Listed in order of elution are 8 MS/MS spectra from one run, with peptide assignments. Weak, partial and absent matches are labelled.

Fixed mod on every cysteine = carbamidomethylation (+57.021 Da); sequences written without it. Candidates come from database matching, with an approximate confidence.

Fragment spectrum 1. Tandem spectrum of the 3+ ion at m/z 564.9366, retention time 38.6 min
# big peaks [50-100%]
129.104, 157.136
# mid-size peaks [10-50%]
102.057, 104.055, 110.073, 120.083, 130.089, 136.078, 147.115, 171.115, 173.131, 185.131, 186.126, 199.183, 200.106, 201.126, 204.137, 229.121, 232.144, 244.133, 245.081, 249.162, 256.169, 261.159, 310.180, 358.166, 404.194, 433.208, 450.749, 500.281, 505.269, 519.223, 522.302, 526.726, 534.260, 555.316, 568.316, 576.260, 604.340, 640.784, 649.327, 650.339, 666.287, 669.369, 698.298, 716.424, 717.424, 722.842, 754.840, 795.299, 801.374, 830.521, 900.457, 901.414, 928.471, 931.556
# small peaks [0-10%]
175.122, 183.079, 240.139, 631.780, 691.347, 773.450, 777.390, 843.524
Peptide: AIIDEVEKEM[Oxidation]N[Deamidated]GDGR 99%
From protein: Phosphoglucosamine mutase (glmM, A0AAW9JVI3); Measured neutral mass: 1691.788 Da
Identified fragments: y1 = 175.122, y2 = 232.144, y4 = 404.194, y5 = 519.223, y7 = 795.299, y9++ = 526.726, y10++ = 576.260, y11++ = 640.784, y12++ = 698.298, y13++ = 754.840, b2 = 185.131, y11-H2O++ = 631.780, y13-CH4SO++ = 722.842, b9-H2O++ = 505.269, a2 = 157.136, int IDE = 358.166, E immonium = 102.057, M immonium = 104.055

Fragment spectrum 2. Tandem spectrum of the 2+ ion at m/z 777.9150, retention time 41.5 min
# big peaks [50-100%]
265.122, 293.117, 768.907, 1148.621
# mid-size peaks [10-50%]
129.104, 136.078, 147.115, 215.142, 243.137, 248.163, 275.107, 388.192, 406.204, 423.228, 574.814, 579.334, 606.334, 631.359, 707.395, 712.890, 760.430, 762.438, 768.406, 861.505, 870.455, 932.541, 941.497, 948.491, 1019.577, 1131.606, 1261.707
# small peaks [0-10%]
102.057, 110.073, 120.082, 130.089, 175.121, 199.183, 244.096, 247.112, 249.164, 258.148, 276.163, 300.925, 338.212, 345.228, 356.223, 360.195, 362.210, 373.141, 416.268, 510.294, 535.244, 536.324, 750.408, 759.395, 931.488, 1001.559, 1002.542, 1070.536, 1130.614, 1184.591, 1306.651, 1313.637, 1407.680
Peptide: EYIESAVRPFNTK selected as M+1 99%
From protein: Ring-cleaving dioxygenase (RAK27_01430, A0AAW9JY90); Measured neutral mass: 1553.815 Da (M+1 peak)
Identified fragments: y1 = 147.115, y2 = 248.163, y3 = 362.210, y5 = 606.334, y6 = 762.438, y7 = 861.505, y8 = 932.541, y9 = 1019.577, y9++ = 510.294, y10 = 1148.621, y10++ = 574.814, y11 = 1261.707, y11++ = 631.359, y12++ = 712.890, b2 = 293.117, b3 = 406.204, b4 = 535.244, b8 = 948.491, b11 = 1306.651, y1-H2O = 129.104, y1-NH3 = 130.089, y9-H2O = 1001.559, y9-NH3 = 1002.542, y10-H2O = 1130.614, b2-H2O = 275.107, b3-H2O = 388.192, a1 = 102.057, a2 = 265.122, parent-H2O++ = 768.406, int IE-CO = 215.142, int IE = 243.137, int SAV = 258.148, F immonium = 120.082, Y immonium = 136.078, parent-H2O++ M+1 = 768.907

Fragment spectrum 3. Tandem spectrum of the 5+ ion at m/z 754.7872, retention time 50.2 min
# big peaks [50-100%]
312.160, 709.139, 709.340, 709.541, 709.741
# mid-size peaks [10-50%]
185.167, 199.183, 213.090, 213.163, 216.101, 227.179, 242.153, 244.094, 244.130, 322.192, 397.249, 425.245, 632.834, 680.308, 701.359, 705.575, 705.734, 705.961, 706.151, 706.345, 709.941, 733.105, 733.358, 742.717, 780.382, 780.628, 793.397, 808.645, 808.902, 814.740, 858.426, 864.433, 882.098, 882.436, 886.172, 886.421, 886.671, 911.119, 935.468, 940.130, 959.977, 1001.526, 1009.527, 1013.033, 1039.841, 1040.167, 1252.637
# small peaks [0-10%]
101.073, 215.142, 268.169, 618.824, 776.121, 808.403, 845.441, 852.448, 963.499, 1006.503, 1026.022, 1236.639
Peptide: LLPDVLGNQSSAMTDSHSTGLLEHPQYTRPAEFR selected as M+2 85% / other 15%
From protein: tRNA (guanine-N(1)-)-methyltransferase (trmD, A0AAW9K3R2); Measured neutral mass: 3768.900 Da (M+2 peak)
Identified fragments: y2 = 322.192, y10++ = 632.834, y11++ = 701.359, y17++ = 1001.526, y19+++ = 742.717, y21+++ = 814.740, y22+++ = 858.426, y23+++ = 882.098, y24+++ = 911.119, y25+++ = 940.130, y28+++ = 1039.841, b2 = 227.179, b20++ = 1006.503, b24++ = 1252.637, a2 = 199.183, Q immonium = 101.073, y23+++ M+1 = 882.436, y28+++ M+1 = 1040.167

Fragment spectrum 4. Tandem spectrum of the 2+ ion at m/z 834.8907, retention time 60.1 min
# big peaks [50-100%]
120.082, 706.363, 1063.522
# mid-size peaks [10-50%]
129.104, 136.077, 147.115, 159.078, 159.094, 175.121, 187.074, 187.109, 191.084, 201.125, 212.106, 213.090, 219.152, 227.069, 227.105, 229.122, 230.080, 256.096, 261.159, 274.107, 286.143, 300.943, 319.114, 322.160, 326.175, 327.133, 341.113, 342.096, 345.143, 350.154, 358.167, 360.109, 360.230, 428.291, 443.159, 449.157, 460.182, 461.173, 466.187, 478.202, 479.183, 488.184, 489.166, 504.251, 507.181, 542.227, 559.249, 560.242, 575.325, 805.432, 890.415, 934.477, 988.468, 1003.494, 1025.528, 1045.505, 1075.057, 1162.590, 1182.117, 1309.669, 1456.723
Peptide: EDN[Deamidated]FVEEVMSQVNK 80% / EDNFVEEVMSQVNK selected as M+1 20%
The extra dalton could be deamidation or an isotope peak.
From protein: Elongation factor Ts (tsf, A0AAW9JZS4); Measured neutral mass: 1667.767 Da
Identified fragments (top candidate): y1 = 147.115, y2 = 261.159, y3 = 360.230, y5 = 575.325, y6 = 706.363, y7 = 805.432, y8 = 934.477, y9 = 1063.522, y10 = 1162.590, y11 = 1309.669, b3 = 360.109, b4 = 507.181, y1-H2O = 129.104, y9-H2O = 1045.505, b2-H2O = 227.069, b3-H2O = 342.096, b4-H2O = 489.166, a4 = 479.183, int VEE = 358.167, F immonium = 120.082

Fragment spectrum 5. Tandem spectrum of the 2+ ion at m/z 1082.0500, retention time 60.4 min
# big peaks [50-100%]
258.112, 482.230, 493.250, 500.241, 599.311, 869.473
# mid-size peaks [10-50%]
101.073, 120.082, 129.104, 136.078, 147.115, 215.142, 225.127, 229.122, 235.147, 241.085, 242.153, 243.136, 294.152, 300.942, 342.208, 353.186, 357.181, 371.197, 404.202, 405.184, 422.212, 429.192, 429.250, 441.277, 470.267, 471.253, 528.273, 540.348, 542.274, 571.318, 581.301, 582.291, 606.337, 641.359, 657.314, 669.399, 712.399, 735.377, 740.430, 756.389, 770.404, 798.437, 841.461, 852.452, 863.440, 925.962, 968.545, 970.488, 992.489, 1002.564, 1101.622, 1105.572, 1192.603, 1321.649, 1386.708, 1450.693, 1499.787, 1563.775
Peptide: EIQEVIEESLEQELAQM[Oxidation]K selected as M+1 99%
From protein: BMC domain-containing protein (RAK27_04070, A0AAW9K267); Measured neutral mass: 2162.085 Da (M+1 peak)
Identified fragments: y1 = 147.115, y2 = 294.152, y3 = 422.212, y4 = 493.250, y5 = 606.337, y6 = 735.377, y7 = 863.440, y8 = 992.489, y9 = 1105.572, y10 = 1192.603, y11 = 1321.649, y12 = 1450.693, y13 = 1563.775, b2 = 243.136, b3 = 371.197, b4 = 500.241, b5 = 599.311, b6 = 712.399, b8 = 970.488, y1-H2O = 129.104, y3-H2O = 404.202, y3-NH3 = 405.184, y4-CH4SO = 429.250, y13-CH4SO = 1499.787, b2-H2O = 225.127, b3-H2O = 353.186, b4-H2O = 482.230, b5-H2O = 581.301, b5-NH3 = 582.291, a2 = 215.142, a5 = 571.318, int EV = 229.122, int IQ = 242.153, int QE = 258.112, int EVI = 342.208, int QEV = 357.181, int IQEV = 470.267, int EVIE = 471.253, Q immonium = 101.073

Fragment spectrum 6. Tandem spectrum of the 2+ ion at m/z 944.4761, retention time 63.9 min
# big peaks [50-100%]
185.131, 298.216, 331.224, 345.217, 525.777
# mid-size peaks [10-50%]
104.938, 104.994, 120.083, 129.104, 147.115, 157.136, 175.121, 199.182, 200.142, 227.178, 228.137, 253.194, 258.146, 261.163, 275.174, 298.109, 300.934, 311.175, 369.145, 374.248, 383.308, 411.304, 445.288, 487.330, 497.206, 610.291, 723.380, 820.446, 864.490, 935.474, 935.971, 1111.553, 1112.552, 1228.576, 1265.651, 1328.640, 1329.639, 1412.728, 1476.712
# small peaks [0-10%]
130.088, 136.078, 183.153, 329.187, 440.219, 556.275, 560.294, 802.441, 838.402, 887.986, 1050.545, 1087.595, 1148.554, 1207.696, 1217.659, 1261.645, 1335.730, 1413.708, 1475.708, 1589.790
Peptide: EN[Ammonia-loss]AAQIIDYVVENDRR 70% / other 30%
Measured neutral mass: 1886.938 Da
Identified fragments: y1 = 175.121, y2 = 331.224, y4 = 560.294, y8 = 1050.545, y8++ = 525.777, b3 = 298.109, b4 = 369.145, b5 = 497.206, b6 = 610.291, b7 = 723.380, b8 = 838.402, b12 = 1328.640, y9-NH3 = 1148.554, y10-NH3 = 1261.645, parent-H2O++ = 935.474, parent-NH3++ = 935.971, Y immonium = 136.078

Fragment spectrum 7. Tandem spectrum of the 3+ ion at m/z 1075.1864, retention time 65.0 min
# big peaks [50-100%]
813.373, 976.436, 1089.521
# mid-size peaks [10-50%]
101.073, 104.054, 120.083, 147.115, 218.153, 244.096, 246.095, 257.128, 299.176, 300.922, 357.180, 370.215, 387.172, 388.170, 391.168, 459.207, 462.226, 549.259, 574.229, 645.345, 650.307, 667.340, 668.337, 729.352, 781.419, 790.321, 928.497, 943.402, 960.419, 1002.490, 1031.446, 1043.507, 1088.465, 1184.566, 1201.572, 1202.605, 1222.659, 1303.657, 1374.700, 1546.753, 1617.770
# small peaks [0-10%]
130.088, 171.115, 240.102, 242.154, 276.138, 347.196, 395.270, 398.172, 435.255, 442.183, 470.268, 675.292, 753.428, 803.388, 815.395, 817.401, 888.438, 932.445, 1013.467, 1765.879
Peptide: AAMNADTDGLAGLQQFAGDATLLYYTSDEAK selected as M+2 98%
From protein: 1,4-dihydroxy-2-naphthoyl-CoA synthase (menB, A0AAW9K414); Measured neutral mass: 3222.537 Da (M+2 peak)
Identified fragments: y1 = 147.115, y2 = 218.153, y3 = 347.196, y4 = 462.226, y5 = 549.259, y6 = 650.307, y7 = 813.373, y8 = 976.436, y9 = 1089.521, y10 = 1202.605, y11 = 1303.657, y12 = 1374.700, y14 = 1546.753, y15 = 1617.770, b4 = 388.170, b5 = 459.207, b6 = 574.229, b7 = 675.292, b8 = 790.321, b10 = 960.419, b13 = 1201.572, y1-NH3 = 130.088, b5-NH3 = 442.183, b10-NH3 = 943.402, int GL = 171.115, int LQ = 242.154, int AGD = 244.096, int MN = 246.095, int QQ = 257.128, int QF = 276.138, int GLQ = 299.176, int DGLA = 357.180, int LQQ = 370.215, int FAGD = 391.168, Q immonium = 101.073, M immonium = 104.054, F immonium = 120.083

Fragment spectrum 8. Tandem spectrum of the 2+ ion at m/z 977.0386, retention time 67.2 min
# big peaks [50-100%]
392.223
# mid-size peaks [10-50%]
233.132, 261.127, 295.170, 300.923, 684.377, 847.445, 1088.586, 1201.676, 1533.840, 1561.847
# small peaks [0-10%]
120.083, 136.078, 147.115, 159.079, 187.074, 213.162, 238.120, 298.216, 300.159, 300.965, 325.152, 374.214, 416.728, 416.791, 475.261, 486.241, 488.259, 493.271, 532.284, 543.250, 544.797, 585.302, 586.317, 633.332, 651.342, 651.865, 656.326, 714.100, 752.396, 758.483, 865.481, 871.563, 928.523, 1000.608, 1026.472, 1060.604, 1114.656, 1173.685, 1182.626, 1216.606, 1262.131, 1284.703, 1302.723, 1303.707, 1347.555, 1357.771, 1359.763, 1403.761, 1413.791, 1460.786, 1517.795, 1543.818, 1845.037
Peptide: DRVDVVYQLLTTGTPYL 99%
Measured neutral mass: 1952.063 Da
Identified fragments: y2 = 295.170, y3 = 392.223, y4 = 493.271, y6 = 651.342, y7 = 752.396, y8 = 865.481, b4 = 486.241, b5 = 585.302, b6 = 684.377, b7 = 847.445, b8++ = 488.259, b9 = 1088.586, b9++ = 544.797, b10 = 1201.676, b11 = 1302.723, b11++ = 651.865, b12 = 1403.761, b13 = 1460.786, b14 = 1561.847, y3-H2O = 374.214, y4-H2O = 475.261, y5-H2O = 532.284, y6-H2O = 633.332, b11-H2O = 1284.703, b14-H2O = 1543.818, a10 = 1173.685, a14 = 1533.840, int TG = 159.079, int PY-CO = 233.132, int PY = 261.127, Y immonium = 136.078

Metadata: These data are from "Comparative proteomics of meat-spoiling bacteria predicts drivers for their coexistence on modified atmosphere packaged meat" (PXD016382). Experimental condition: material: bacterial cells; medium: meat simulation medium; time: exponential growth phase. Cleavage enzyme: trypsin. Instrument used: Q Exactive HF-X. Fragmentation used: HCD.